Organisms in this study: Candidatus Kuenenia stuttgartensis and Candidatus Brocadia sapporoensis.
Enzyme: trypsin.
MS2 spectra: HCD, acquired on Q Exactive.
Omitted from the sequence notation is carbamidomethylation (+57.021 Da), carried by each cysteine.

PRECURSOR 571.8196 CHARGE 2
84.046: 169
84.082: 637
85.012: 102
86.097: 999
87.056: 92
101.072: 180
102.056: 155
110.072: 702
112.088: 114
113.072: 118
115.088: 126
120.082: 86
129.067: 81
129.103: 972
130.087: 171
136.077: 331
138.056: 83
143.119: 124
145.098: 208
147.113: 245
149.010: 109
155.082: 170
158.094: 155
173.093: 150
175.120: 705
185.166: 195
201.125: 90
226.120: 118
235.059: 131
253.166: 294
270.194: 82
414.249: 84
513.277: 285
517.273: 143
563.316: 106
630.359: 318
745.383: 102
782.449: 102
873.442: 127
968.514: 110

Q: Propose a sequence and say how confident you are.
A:
* LRQDLGVGER (98%)

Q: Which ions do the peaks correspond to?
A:
m/z 86.097: immonium L/I
m/z 175.120: y1
m/z 630.359: y6
m/z 253.166: b2-NH3
m/z 513.277: b4
m/z 101.072: immonium Q
m/z 84.046: immonium E-H2O
m/z 102.056: immonium E
m/z 158.094: y1-NH3
m/z 517.273: y5
m/z 873.442: y8
m/z 112.088: immonium R-NH3
m/z 968.514: b9
m/z 745.383: y7
m/z 782.449: b7
m/z 270.194: b2